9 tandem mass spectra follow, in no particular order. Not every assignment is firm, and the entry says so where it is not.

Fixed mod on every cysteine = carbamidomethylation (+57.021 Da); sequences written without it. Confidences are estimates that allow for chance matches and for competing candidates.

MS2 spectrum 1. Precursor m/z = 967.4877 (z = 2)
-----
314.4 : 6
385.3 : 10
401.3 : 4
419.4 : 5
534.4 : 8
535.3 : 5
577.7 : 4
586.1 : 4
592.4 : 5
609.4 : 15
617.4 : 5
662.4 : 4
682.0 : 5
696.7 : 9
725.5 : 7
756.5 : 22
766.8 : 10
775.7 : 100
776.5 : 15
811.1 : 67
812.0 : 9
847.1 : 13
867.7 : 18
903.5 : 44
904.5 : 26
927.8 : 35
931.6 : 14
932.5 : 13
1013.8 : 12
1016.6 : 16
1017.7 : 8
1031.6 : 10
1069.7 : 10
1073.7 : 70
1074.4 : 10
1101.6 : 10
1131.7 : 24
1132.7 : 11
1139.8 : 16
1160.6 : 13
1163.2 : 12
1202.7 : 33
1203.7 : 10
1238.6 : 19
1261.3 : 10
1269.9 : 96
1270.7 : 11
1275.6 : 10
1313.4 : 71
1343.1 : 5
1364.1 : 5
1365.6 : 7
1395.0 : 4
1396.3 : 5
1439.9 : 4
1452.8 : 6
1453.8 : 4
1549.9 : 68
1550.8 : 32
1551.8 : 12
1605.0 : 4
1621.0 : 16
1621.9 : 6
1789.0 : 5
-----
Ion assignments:
  609.4 y5
  756.5 y6 +F
  903.5 y7 +F
  1016.6 y8 +I
  1131.7 y9 +D
  1202.7 y10 +A
  1365.6 y11 +Y
  1452.8 y12 +S
  1549.9 y13 +P
  775.7 y13 2+
  1621.0 y14 +A
  811.1 y14 2+
  867.7 y15 2+ +I
  314.4 b3 +SII
  385.3 b4 +A
  1031.6 b10
  1439.9 b13 +FFN
  592.4 y5-NH3
  1013.8 b10-H2O
  904.5 y7 13C
  1017.7 y8 13C
  1132.7 y9 13C
  1203.7 y10 13C
  1453.8 y12 13C
  1550.8 y13 13C
  1621.9 y14 13C
Peptide: SIIAPSYADIFFNNSFK
Probability: 0.99
Chemical formula: C92H132N20O26; Theoretical neutral mass: 1932.9622 Da; Precursor error: -0.7 ppm; Explained intensity: 51%; Bond coverage: 12 of 16; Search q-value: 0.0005; Neutral mass: 1932.961 Da

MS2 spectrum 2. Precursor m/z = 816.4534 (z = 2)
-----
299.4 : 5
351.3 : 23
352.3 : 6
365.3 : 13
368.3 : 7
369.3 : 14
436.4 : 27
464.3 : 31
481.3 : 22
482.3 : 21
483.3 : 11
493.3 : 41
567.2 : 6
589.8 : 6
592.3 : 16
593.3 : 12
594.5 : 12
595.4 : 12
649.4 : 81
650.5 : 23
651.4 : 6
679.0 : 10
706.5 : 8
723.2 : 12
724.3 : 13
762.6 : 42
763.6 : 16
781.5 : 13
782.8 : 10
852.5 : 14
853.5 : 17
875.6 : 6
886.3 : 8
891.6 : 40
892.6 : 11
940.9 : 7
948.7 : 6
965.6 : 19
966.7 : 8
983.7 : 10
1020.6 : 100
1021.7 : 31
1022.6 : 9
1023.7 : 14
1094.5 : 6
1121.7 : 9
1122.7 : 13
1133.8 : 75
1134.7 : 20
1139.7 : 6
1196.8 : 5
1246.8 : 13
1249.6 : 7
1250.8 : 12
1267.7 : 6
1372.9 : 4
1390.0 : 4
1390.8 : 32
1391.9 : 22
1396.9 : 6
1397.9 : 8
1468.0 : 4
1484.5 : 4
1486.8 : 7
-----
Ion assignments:
  365.3 y3 +FAK
  436.4 y4 +A
  493.3 y5 +G
  592.3 y6 +V
  649.4 y7 +G
  762.6 y8 +L
  891.6 y9 +E
  1020.6 y10 +E
  1133.8 y11 +I
  1246.8 y12 +I
  1390.8 y14 +GS
  299.4 b3 +QLG
  983.7 b9
  1139.7 b11 +GV
  1196.8 b12 +G
  1267.7 b13 +A
  1372.9 y14-H2O
  1486.8 y15-NH3
  368.3 b4-H2O
  369.3 b4-NH3
  481.3 b5-H2O
  594.5 b6-H2O
  724.3 b7-NH3
  852.5 b8-H2O
  853.5 b8-NH3
  965.6 b9-H2O
  1023.7 b10-NH3
  1121.7 b11-H2O
  1122.7 b11-NH3
  1249.6 b13-H2O
  1250.8 b13-NH3
  1396.9 b14-H2O
  1397.9 b14-NH3
  1468.0 b15-H2O
  650.5 y7 13C
  763.6 y8 13C
  892.6 y9 13C
  1021.7 y10 13C
  1134.7 y11 13C
  1391.9 y14 13C
Peptide: QLGSIIEELGVGAFAK
Probability: 0.99
Chemical formula: C74H122N18O23; Theoretical neutral mass: 1630.8930 Da; Precursor error: -0.5 ppm; Explained intensity: 77%; Bond coverage: 12 of 15; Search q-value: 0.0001; Neutral mass: 1630.892 Da

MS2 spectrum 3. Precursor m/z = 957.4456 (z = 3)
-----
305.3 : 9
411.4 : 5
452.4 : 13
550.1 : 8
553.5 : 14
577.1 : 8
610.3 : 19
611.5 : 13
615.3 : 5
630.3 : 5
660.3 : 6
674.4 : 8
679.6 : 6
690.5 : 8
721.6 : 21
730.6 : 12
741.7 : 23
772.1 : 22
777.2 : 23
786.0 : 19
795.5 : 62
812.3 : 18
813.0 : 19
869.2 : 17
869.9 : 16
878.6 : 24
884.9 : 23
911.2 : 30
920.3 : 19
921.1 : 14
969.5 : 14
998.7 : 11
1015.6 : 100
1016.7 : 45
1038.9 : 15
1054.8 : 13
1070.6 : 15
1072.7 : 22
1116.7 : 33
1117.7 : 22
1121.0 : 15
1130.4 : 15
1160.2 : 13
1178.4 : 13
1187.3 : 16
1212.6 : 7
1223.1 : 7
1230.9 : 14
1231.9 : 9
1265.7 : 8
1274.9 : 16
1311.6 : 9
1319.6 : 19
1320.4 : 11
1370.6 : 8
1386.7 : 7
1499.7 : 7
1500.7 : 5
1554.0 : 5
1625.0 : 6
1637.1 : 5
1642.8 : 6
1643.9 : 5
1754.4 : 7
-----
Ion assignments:
  305.3 y3 +ASK
  452.4 y4 +F
  553.5 y5 +T
  610.3 y6 +G
  795.5 y8 +GQ
  1116.7 y11 +TGY
  615.3 y12 2+ +L
  1072.7 y21 2+
  1187.3 y23 2+ +DN
  1230.9 y24 2+ +S
  411.4 b4
  969.5 b9
  1070.6 b10 +T
  1386.7 b13 +GQM
  1499.7 b14 +L
  786.0 b15 2+ +A
  1038.9 b20 2+
  721.6 y7-NH3
  998.7 y10-NH3
  1212.6 y12-NH3
  741.7 b14-H2O 2+
  777.2 b15-H2O 2+
  869.2 b17-H2O 2+
  1274.9 b25-H2O 2+
  1015.6 y10 or y20 2+
  1117.7 y11 13C
  1500.7 b14 13C
Peptide: (pyro)-QAIDSDNNQTGQMLAALTGYGQGTFASK
Probability: 0.99
Chemical formula: C121H188N34O45S; Theoretical neutral mass: 2869.3189 Da; Precursor error: -1.4 ppm; Explained intensity: 53%; Bond coverage: 15 of 27; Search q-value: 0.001; Neutral mass: 2869.315 Da

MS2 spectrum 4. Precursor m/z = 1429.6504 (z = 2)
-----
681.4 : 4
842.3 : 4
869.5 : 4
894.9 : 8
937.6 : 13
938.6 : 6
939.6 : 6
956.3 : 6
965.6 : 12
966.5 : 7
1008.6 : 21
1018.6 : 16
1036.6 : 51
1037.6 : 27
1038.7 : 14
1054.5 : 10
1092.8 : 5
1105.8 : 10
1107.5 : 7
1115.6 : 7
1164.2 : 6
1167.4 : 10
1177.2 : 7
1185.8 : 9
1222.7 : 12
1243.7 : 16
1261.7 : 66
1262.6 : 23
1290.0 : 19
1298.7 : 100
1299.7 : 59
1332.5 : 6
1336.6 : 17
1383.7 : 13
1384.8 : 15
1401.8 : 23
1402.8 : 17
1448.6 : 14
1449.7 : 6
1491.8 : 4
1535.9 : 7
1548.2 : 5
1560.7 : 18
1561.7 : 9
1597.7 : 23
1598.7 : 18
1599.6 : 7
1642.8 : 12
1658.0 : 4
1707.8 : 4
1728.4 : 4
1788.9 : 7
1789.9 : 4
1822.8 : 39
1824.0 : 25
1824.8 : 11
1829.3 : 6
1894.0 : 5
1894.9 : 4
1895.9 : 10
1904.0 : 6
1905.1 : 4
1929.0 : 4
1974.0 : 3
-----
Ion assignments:
  1332.5 y11
  1597.7 y14 +PAP
  1822.8 y16 +PQ
  1894.0 y17 +A
  965.6 b9
  1036.6 b10 +A
  1261.7 b12 +PQ
  1788.9 b17
  1904.0 b18 +D
  1298.7 b24 2+
  1707.8 y15-H2O
  1018.6 b10-H2O
  1115.6 b11-H2O
  1243.7 b12-H2O
  1974.0 b19-NH3
  937.6 a9
  1008.6 a10
  1105.8 a11
  1401.8 a14
  966.5 b9 13C
  1037.6 b10 13C
  1262.6 b12 13C
  1598.7 y14 13C
  1789.9 b17 13C
  1824.0 y16 13C
  1894.9 y17 13C
  1905.1 b18 13C
Peptide: ESRPAPQQAAPQPAPDFDSFDDDIPF
Probability: 0.90
Chemical formula: C127H180N32O44; Theoretical neutral mass: 2857.2831 Da; Precursor error: +1.1 ppm; Explained intensity: 59%; Bond coverage: 7 of 25; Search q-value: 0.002; Neutral mass: 2857.286 Da

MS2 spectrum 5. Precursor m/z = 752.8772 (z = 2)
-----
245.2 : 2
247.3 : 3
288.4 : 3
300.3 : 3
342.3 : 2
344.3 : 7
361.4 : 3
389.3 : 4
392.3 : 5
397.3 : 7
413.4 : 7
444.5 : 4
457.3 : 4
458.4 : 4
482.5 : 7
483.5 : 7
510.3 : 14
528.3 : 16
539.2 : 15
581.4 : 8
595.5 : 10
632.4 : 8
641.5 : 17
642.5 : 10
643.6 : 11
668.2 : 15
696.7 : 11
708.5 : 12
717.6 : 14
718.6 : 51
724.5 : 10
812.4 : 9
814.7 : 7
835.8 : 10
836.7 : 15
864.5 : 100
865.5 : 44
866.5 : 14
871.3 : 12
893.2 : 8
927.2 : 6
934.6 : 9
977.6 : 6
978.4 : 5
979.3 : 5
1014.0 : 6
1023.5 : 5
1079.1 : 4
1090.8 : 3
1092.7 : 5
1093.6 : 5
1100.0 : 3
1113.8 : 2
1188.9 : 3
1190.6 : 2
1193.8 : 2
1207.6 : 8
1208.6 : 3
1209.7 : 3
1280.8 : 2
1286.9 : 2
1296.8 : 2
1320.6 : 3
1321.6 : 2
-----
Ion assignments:
  392.3 y3 +GCR
  539.2 y4 +F
  668.2 y5 +E
  864.5 y7 +PV
  977.6 y8 +L
  1092.7 y9 +D
  1207.6 y10 +D
  1320.6 y11 +L
  717.6 y12 2+ +L
  413.4 b4
  528.3 b5 +D
  641.5 b6 +L
  1190.6 y10-NH3
  595.5 y10-H2O 2+
  708.5 y12-H2O 2+
  510.3 b5-H2O
  865.5 y7 13C
  1208.6 y10 13C
  1321.6 y11 13C
Peptide: ALLDDLPVEFGCR
Probability: 0.99
Chemical formula: C66H105N17O21S; Theoretical neutral mass: 1503.7392 Da; Precursor error: +0.5 ppm; Explained intensity: 49%; Bond coverage: 9 of 12; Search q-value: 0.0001; Neutral mass: 1503.740 Da

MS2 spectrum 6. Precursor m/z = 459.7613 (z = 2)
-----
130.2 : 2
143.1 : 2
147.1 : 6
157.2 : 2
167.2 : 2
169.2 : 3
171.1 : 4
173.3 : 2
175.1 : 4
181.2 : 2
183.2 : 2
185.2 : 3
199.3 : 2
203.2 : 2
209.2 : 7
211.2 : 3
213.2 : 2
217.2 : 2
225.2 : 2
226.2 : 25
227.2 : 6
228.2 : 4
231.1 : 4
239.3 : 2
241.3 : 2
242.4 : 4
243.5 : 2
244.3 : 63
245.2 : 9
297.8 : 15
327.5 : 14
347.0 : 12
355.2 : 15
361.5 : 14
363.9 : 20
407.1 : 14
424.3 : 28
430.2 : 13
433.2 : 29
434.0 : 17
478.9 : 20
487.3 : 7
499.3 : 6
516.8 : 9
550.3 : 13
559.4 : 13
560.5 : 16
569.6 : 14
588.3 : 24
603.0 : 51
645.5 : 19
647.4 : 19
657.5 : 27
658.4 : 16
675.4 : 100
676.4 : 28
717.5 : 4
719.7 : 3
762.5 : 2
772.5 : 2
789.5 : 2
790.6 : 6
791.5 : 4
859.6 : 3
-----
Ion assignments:
  147.1 y1 +K
  244.3 y2 +P
  762.5 y7
  588.3 b5
  675.4 b6 +S
  772.5 b7 +P
  226.2 y2-H2O
  211.2 b2-NH3
  424.3 b4-NH3
  657.5 b6-H2O
  647.4 a6
  676.4 b6 13C
Peptide: RAVNFSPK
Probability: 0.95
Chemical formula: C41H67N13O11; Theoretical neutral mass: 917.5083 Da; Precursor error: -0.3 ppm; Explained intensity: 42%; Bond coverage: 4 of 7; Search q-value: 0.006; Neutral mass: 917.508 Da

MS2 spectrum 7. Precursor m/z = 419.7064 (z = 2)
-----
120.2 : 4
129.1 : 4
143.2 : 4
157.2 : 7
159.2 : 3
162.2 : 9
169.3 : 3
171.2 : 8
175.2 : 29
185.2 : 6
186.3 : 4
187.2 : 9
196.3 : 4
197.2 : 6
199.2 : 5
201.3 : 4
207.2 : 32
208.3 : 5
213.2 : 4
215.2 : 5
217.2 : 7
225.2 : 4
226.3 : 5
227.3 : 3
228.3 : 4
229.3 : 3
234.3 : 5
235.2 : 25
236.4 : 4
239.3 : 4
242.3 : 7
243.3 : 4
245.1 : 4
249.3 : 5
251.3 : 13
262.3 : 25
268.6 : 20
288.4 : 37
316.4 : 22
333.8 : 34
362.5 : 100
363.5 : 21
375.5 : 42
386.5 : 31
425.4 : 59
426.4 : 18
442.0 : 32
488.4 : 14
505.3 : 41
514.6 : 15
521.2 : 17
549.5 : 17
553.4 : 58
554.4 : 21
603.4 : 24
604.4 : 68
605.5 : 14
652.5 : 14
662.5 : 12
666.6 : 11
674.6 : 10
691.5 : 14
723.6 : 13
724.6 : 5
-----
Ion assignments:
  175.2 y1 +R
  505.3 y4 +DNT
  604.4 y5 +V
  691.5 y6 +S
  235.2 b2 +FS
  157.2 y1-H2O
  217.2 b2-H2O
  316.4 b3-H2O
  207.2 a2
  605.5 y5 13C
Peptide: FSVDNTR
Probability: 0.30
Neutral mass: 837.398 Da

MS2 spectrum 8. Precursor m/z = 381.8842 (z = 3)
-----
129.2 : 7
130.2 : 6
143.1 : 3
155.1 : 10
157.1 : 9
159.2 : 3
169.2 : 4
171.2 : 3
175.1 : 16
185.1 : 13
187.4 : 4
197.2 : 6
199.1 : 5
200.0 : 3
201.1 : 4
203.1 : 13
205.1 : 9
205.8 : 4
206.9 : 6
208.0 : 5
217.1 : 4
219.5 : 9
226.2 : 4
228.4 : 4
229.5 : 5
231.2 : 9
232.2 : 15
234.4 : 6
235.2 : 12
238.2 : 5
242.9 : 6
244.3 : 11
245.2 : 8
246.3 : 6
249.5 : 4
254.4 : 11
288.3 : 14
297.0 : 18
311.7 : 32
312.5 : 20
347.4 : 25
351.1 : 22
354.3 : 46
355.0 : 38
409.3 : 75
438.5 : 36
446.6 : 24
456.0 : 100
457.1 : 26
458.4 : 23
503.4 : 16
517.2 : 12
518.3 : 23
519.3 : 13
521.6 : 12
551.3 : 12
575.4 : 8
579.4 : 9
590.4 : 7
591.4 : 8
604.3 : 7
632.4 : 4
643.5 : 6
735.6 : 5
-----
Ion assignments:
  175.1 y1 +R
  409.3 y3 +AY
  205.1 y3 2+
  185.1 b3 2+ +RPD
  579.4 b5 +LP
  157.1 y1-H2O
  351.1 b3-H2O
  226.2 a2
Peptide: RPDLPRAYR
Probability: 0.30
Neutral mass: 1142.631 Da

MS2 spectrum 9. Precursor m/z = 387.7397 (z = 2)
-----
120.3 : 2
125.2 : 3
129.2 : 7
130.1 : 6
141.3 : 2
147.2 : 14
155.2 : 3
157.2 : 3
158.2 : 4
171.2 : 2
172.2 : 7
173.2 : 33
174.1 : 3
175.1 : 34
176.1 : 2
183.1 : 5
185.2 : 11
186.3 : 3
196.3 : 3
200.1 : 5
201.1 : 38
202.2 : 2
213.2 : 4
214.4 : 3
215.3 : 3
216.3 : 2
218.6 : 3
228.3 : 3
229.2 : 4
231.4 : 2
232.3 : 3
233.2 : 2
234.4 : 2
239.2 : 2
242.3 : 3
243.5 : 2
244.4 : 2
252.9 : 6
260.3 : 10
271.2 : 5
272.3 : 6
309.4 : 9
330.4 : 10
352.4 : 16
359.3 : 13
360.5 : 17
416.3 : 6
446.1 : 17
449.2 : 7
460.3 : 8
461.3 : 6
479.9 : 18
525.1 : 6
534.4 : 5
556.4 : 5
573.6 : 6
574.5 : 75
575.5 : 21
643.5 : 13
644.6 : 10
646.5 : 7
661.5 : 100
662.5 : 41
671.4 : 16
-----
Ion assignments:
  147.2 y1 +K
  260.3 y2 +L
  359.3 y3 +V
  460.3 y4 +T
  574.5 y5 +N
  661.5 y6 +S
  201.1 b2 +IS
  416.3 b4 +NT
  129.2 y1-H2O
  242.3 y2-H2O
  556.4 y5-H2O
  643.5 y6-H2O
  173.2 a2
  575.5 y5 13C
  662.5 y6 13C
Peptide: ISNTVLK
Probability: 0.95
Chemical formula: C34H63N9O11; Theoretical neutral mass: 773.4647 Da; Precursor error: +0.2 ppm; Explained intensity: 56%; Bond coverage: 6 of 6; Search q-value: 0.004; Neutral mass: 773.465 Da

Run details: Proteins were proteolysed with trypsin. Instrument of acquisition: LTQ Orbitrap Velos. Fragment tolerance: 0.5 m/z.